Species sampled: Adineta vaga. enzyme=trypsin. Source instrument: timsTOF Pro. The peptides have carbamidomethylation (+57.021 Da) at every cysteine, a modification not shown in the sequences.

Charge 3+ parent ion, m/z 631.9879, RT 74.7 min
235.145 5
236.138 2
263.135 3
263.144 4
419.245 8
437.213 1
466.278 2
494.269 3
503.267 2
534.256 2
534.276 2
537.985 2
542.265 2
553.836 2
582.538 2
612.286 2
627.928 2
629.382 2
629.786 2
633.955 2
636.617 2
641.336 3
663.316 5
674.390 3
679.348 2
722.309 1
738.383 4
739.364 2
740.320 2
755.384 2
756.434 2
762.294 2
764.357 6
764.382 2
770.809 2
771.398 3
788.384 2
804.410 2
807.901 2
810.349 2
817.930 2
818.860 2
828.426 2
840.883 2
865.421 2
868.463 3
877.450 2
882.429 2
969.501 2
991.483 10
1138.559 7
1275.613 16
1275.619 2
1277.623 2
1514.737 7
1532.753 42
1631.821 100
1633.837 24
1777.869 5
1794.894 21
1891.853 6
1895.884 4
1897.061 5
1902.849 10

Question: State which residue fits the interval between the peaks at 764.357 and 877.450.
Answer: The observed gap, 113.093, agrees with the residue mass of leucine or isoleucine (L/I), 113.084.

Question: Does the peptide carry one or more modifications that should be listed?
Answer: No modification to report.

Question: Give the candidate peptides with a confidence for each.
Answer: VYVGSLHFNITEDMLR
Assignment confidence: very high, 99%

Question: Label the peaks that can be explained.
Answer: 419.25 y3 +MLR | 534.28 y4 +D | 663.32 y5 +E | 764.36 y6 +T | 877.45 y7 +I | 991.48 y8 +N | 1138.56 y9 +F | 1275.61 y10 +H | 738.38 y12++ +SL | 1532.75 y13 +G | 1631.82 y14 +V | 1794.89 y15 +Y | 263.14 b2 +VY | 1514.74 y13-H2O | 807.90 y14-NH3++ | 1777.87 y15-NH3 | 235.15 a2

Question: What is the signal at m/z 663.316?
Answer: m/z 663.316: y5, the last 5 residues (EDMLR), charge 1+.

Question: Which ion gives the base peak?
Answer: The ion observed at m/z 1631.821 is y14. It represents the last 14 residues (VGSLHFNITEDMLR), charge 1+.